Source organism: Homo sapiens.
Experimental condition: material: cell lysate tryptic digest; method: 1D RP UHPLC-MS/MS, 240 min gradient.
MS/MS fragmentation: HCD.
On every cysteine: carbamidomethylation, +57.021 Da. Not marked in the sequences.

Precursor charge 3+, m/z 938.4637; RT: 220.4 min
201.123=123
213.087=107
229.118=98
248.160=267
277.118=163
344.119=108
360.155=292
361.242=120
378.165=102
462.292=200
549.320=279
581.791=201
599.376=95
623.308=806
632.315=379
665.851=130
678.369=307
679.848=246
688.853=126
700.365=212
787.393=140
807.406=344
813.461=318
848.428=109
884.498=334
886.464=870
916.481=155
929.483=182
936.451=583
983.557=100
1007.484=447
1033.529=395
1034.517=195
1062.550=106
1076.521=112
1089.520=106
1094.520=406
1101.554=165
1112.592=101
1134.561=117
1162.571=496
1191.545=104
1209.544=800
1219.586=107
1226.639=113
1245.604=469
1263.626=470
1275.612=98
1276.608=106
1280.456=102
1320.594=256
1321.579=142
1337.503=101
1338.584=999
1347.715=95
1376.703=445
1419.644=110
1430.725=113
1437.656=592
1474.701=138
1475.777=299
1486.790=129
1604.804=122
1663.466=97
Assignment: SLDRVESVFETLVEDSAEEESTLTK 99%
Modified residues: none
Mass error: +6.8 ppm
Explained intensity: 78%
Protein match: Hypoxia up-regulated protein 1 (HYOU1, Q9Y4L1)
Position in protein: 552-576
Taxon: Homo sapiens
Measured neutral mass: 2812.369 Da
Peaks accounted for:
* 248.160 = y2
* 361.242 = y3
* 462.292 = y4
* 549.320 = y5
* 678.369 = y6
* 807.406 = y7
* 936.451 = y8
* 1007.484 = y9
* 1094.520 = y10
* 1209.544 = y11
* 1338.584 = y12
* 1437.656 = y13
* 201.123 = b2
* 700.365 = b6
* 787.393 = b7
* 886.464 = b8
* 1033.529 = b9
* 1162.571 = b10
* 581.791 = b10^2+
* 1263.626 = b11
* 632.315 = b11^2+
* 1376.703 = b12
* 688.853 = b12^2+
* 1475.777 = b13
* 1604.804 = b14
* 1076.521 = y10-H2O
* 1191.545 = y11-H2O
* 1320.594 = y12-H2O
* 1321.579 = y12-NH3
* 1419.644 = y13-H2O
* 1245.604 = b11-H2O
* 623.308 = b11-H2O^2+
* 679.848 = b12-H2O^2+
* 229.118 = int(LD)
* 277.118 = int(FE)
* 360.155 = int(FET-H2O)
* 378.165 = int(FET)